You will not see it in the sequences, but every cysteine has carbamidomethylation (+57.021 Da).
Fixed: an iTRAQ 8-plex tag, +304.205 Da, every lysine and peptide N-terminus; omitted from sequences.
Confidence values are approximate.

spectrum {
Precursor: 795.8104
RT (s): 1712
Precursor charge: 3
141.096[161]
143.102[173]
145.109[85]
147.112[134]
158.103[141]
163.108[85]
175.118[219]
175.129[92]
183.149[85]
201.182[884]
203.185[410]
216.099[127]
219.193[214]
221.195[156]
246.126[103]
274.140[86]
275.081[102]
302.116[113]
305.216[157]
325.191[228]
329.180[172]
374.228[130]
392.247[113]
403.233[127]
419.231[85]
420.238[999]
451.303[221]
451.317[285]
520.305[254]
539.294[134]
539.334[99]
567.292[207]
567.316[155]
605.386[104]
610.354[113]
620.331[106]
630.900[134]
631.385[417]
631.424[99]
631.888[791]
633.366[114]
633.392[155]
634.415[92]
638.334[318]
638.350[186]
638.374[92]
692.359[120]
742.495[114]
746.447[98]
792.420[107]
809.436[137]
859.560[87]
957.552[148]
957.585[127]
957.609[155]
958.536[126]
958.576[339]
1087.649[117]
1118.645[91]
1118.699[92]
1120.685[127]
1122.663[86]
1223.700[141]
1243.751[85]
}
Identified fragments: b(1)+ (420.238), y(1)+ (451.317), b(3)+ (638.350), b(2)+ (567.316), a(1)+ (392.247), a(3)+ (610.354), b(5)+ (792.420), b(3)-H2O+ (620.331)
Ranking:
1. DFAPGKPLNCIIK (prob. 90%)
Share of listed intensity explained: 18%
Backbone bonds with an ion: 5 of 12
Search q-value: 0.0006
Taxon: Rattus norvegicus
Neutral mass: 2384.409 Da

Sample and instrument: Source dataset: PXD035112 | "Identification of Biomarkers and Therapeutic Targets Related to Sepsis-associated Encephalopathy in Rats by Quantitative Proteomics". Sample origin: Rattus norvegicus. The study looks for brain proteins altered in sepsis-associated encephalopathy in a rat model. Rats got cecal ligation and puncture (CLP) or sham surgery, whole brains were taken 24 h later, and pooled brain lysates from both groups were compared by isobaric-labelled quantitative proteomics. Digestion protease: trypsin. MS instrument: TripleTOF 5600.